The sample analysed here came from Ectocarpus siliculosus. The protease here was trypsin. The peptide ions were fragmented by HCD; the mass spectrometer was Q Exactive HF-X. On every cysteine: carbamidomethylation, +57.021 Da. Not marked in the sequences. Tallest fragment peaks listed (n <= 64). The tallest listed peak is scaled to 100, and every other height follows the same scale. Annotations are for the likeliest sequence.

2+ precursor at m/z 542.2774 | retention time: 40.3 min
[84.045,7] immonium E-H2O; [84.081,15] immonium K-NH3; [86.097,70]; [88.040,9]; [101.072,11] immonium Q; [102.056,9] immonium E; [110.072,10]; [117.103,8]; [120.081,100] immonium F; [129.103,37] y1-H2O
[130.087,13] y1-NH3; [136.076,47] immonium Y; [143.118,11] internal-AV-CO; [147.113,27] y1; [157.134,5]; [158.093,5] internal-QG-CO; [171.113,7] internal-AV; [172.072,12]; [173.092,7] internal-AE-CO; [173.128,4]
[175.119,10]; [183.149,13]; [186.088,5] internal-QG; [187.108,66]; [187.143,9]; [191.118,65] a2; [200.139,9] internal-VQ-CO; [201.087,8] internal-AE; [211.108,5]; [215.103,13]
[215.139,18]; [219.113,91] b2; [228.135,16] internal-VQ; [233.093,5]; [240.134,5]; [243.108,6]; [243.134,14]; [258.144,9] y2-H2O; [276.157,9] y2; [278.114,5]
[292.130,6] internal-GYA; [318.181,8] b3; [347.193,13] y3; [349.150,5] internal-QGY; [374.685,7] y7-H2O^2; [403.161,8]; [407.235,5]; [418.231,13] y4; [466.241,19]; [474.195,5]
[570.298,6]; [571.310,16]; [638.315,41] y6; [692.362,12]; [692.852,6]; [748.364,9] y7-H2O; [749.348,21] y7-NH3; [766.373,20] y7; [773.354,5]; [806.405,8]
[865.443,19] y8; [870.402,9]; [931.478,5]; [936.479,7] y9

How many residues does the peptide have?
Its length is 10 residues.

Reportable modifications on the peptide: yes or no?
No, none to report.

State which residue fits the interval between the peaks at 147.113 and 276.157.
Gap of 129.044 observed, consistent with residue mass 129.043 for glutamate (E).

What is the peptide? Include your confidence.
FAVQGYAAEK
Match confidence: 99%
Alternatives: none

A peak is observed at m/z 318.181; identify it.
The peak at m/z 318.181 is b3: the first 3 residues (FAV), charge 1+.

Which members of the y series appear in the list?
y1, y2, y3, y4, y6, y7, y8 and y9.

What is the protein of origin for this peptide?
Mitochondrial carrier family (Esi_0143_0002, D7FKA9), residues 186 to 195.

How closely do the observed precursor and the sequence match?
We calculate m/z 542.2771, so the error is +0.5 ppm.